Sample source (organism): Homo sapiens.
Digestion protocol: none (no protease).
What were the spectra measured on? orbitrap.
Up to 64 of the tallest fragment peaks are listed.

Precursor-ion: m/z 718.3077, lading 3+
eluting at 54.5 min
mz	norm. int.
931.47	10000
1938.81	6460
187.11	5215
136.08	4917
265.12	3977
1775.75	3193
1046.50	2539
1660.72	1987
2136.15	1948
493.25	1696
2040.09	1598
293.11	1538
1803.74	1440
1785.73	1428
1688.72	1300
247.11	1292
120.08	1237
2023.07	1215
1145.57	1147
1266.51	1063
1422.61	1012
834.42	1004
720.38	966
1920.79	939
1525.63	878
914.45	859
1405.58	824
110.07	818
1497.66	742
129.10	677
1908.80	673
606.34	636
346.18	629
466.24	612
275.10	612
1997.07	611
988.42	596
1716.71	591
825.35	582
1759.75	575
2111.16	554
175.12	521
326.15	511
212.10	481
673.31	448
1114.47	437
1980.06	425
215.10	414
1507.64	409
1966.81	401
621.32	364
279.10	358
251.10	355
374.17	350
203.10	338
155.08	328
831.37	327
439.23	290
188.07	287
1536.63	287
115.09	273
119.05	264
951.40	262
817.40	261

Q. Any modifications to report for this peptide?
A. No modifications to list.

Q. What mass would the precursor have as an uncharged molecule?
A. It is 2151.901 Da, since (m/z − 1.00728) × 3 gives that value.

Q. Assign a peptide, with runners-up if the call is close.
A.
1) YDFQRDYYDRMYSYPA, very strong

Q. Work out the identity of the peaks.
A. Imm-F 120.08; Imm-Y 136.08; y2 187.11; a2 251.10; b2 279.10; b6 825.35; b7 988.42; b9 1266.51; b10-NH3 1405.58; b10 1422.61; b11-NH3 1536.63; a12 1688.72; b12 1716.71; a13 1775.75; b13-H2O 1785.73; b13 1803.74; a14 1938.81; b14 1966.81

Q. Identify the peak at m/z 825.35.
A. m/z 825.35 is labelled b6, which refers to the first 6 residues (YDFQRD), charge 1+.

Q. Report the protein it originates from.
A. Heterogeneous nuclear ribonucleoproteins C1/C2 (HNRNPC, P07910), residues 126 to 141.

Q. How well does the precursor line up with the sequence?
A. Computed m/z 718.3072, giving +0.8 ppm error.

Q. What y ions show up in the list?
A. y2.